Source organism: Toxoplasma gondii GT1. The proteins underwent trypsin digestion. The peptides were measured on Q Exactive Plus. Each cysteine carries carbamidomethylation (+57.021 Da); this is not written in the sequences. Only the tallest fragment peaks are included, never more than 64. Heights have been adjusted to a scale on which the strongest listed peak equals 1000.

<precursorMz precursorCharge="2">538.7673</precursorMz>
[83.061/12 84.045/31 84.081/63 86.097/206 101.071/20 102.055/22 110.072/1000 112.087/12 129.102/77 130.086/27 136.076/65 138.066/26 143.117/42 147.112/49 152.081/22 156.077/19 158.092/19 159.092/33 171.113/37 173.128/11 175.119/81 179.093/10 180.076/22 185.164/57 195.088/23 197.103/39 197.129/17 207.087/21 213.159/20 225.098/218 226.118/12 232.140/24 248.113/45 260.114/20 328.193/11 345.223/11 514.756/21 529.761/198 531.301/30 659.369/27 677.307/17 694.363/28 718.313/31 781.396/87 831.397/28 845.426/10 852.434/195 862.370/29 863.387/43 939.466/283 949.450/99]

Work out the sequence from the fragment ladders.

Precursor (2+) at m/z 538.7673: neutral mass 1075.520 Da.

y-ion ladder, read starting at the C-terminus, from H2O plus a proton (19.018):
y1 175.119: +156.101 = R
y2 232.140: +57.021 = G
y3 345.223: +113.083 = L/I
y4 531.301: +186.078 = W
y5 694.363: +163.062 = Y
y6 781.396: +87.033 = S
y7 852.434: +71.038 = A
y8 939.466: +87.032 = S
From the last y ion up to MH+: 137.06 = H

Answer: the peptide is HSASYWLGR, with calculated mass 1075.520 Da. The steps do not tell L from I, so the letters chosen there are not shown by the ladders.

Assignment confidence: 99%
Labelled peaks:
H immonium	110.072
y8	939.466
b2	225.098
L/I immonium	86.097
precursor-H2O++	529.761
y7	852.434
y6	781.396
y1	175.119
Y immonium	136.076
int LG-CO	143.117
a2	197.103
int LG	171.113
W immonium	159.092
y4	531.301
y5	694.363
y2	232.140
b2-H2O	207.087
y1-NH3	158.092
R-NH3 immonium	112.087
y3-NH3	328.193
y3	345.223